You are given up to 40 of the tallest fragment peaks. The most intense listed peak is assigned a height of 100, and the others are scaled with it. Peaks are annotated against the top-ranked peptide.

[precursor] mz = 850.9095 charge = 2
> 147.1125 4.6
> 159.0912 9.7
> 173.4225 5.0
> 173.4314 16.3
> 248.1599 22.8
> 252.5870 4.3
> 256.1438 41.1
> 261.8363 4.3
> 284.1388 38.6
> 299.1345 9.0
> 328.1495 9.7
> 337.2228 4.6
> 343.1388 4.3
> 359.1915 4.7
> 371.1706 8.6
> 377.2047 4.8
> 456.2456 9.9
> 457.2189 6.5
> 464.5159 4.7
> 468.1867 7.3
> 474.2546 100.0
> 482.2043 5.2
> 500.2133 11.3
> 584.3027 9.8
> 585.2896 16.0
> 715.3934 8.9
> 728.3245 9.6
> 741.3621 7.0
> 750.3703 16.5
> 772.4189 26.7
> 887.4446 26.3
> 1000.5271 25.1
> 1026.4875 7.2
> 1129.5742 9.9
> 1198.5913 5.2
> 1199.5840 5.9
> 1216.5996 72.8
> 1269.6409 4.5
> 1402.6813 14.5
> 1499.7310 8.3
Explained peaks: 147.11 = y1 | 248.16 = y2 | 377.20 = y3 | 474.25 = y4 | 715.39 = y6 | 772.42 = y7 | 887.44 = y8 | 1000.53 = y9 | 1129.57 = y10 | 1216.60 = y11 | 1402.68 = y12 | 1499.73 = y13 | 750.37 = y13 2+ | 299.13 = b3 | 359.19 = y3-H2O | 456.25 = y4-H2O | 584.30 = y5-H2O | 585.29 = y5-NH3 | 1198.59 = y11-H2O | 1199.58 = y11-NH3 | 741.36 = y13-H2O 2+ | 468.19 = b4-NH3 | 256.14 = internal PW-CO | 284.14 = internal PW | 328.15 = internal PET | 371.17 = internal PWS | 500.21 = internal PWSE | 728.32 = internal PWSELD | 159.09 = immonium W
Suggested sequence: SNPWSELDGLQPETK
Estimated probability: 99%
Modified residues: none
Formula: C74H113N19O27
Precursor mass error: -0.5 ppm
Matched intensity: 89%
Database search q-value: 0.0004
Measured neutral mass: 1699.804 Da
Order taken from the database: S1-N2, L10-Q11

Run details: Cleavage enzyme: trypsin. Instrument used: Orbitrap Fusion. Fragmentation used: HCD.